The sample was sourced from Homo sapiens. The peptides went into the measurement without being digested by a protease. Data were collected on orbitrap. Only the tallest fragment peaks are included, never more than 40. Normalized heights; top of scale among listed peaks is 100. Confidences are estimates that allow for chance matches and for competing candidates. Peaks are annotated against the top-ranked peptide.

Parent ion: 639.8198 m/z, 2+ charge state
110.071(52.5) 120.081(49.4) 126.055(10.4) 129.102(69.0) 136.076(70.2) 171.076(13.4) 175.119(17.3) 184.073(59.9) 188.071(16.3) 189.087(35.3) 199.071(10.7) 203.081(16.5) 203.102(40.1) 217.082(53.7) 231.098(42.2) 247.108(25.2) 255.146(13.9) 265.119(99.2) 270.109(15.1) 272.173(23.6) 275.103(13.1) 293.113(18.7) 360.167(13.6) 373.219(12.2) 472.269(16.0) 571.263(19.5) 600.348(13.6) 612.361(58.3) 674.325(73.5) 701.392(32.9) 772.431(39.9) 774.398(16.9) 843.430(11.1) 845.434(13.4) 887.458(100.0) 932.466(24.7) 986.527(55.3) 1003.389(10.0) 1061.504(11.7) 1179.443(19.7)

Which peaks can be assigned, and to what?
- 136.076: immonium Y
- 175.119: y1
- 255.146: y2-17
- 265.119: a2
- 272.173: y2
- 275.103: b2-18
- 293.113: b2
- 373.219: y3
- 600.348: y5
- 701.392: y6
- 772.431: y7
- 887.458: y8
- 986.527: y9

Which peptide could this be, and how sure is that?
EYVDATNLTPR 99%

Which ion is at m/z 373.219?
The m/z 373.219 peak is y3, meaning the last 3 residues (TPR), charge 1+.

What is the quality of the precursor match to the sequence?
The deviation from the calculated m/z of 639.8199 is -0.1 ppm.

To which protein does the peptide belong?
Beta-hexosaminidase subunit beta (HEXB, P07686), residues 491 to 501.